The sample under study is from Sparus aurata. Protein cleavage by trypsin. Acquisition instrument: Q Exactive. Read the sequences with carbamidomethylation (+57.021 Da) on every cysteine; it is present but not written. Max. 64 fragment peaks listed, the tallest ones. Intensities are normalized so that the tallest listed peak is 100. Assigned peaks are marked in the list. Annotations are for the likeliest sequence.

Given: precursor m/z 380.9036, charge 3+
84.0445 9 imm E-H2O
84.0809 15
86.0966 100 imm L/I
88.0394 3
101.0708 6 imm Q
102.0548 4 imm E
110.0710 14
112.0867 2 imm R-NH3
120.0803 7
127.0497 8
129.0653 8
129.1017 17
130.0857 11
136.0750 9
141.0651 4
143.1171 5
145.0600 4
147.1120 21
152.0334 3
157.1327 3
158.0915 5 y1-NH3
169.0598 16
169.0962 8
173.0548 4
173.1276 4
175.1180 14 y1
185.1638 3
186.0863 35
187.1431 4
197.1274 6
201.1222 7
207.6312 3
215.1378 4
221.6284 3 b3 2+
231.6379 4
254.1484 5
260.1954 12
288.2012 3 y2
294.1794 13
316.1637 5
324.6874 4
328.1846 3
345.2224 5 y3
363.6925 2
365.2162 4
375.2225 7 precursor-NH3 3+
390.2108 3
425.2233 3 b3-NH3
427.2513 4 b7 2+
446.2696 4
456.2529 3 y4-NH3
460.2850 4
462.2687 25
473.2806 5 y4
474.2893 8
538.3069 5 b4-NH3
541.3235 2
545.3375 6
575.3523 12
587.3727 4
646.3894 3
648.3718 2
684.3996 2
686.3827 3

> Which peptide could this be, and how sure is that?
1. RREIIQGLR (0.99)

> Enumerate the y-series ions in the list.
y1, y2, y3 and y4.